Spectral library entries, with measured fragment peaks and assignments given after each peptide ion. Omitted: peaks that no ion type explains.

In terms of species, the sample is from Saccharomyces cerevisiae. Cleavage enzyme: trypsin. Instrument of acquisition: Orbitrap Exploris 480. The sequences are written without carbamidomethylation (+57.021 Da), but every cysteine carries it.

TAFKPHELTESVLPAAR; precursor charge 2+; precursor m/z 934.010
120.0810	131 immonium F
173.0924	77 b2
235.1190	85 int PH
276.1700	239 int FK
320.1585	50 b3
364.1612	33 int PHE
414.2473	72 y4
527.3257	52 y5
545.3092	41 b5
661.8536	88 y12(2+)
701.3705	32 y13-H2O(2+)
710.3815	218 y13(2+)
713.4302	71 y7
774.4386	164 y14(2+)
842.4703	59 y8
847.9639	86 y15(2+)
943.5268	135 y9
1056.5988	167 y10
1185.6506	117 y11
1322.7137	127 y12
1340.7025	36 b12
1419.7578	999 y13
1453.7550	35 b13
1547.8635	33 y14
Match probability: 99%

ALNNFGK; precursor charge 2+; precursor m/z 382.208
120.0811	138 immonium F
129.1024	642 y1-H2O
130.0865	120 y1-NH3
147.1127	143 y1
157.1337	999 a2
185.1282	146 b2
204.1332	179 y2
229.0935	255 int NN
351.2022	249 y3
465.2459	121 y4
562.2642	258 y5-NH3
579.2879	728 y5
675.3419	51 y6-NH3
692.3737	143 y6
Match probability: 99%

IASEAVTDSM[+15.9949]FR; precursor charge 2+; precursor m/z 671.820
157.1341	385 a2
185.1289	404 b2
199.0701	78 int SE-H2O
217.0829	249 int SE
254.1494	107 b3-H2O
270.1094	125 int ASE-H2O
272.1612	148 b3
288.1188	301 int ASE
383.1920	85 b4-H2O
401.2051	70 b4
492.2555	149 y4-CH4SO
556.2557	321 y4
708.3281	579 y6-CH4SO
772.3249	999 y6
807.3999	436 y7-CH4SO
871.3981	647 y7
942.4376	485 y8
1007.4812	125 y9-CH4SO
1071.4685	122 y9
1158.5129	393 y10
1229.5585	156 y11
Match probability: 99%

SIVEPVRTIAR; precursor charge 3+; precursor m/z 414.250
102.0553	18 immonium E
173.1284	606 a2
175.1187	90 y1
197.1288	13 int PV
201.1232	156 b2
229.1191	32 int VE
371.2417	69 int RTI
398.2440	108 y7-NH3(2+)
406.7587	339 y7(2+)
460.2901	26 y4
462.2763	23 y8-H2O(2+)
471.2798	157 y8(2+)
482.2695	15 int EPVR
520.8140	999 y9(2+)
577.3591	13 y10(2+)
599.3674	22 y5-NH3
698.4323	22 y6-NH3
795.4844	97 y7-NH3
Match probability: 99%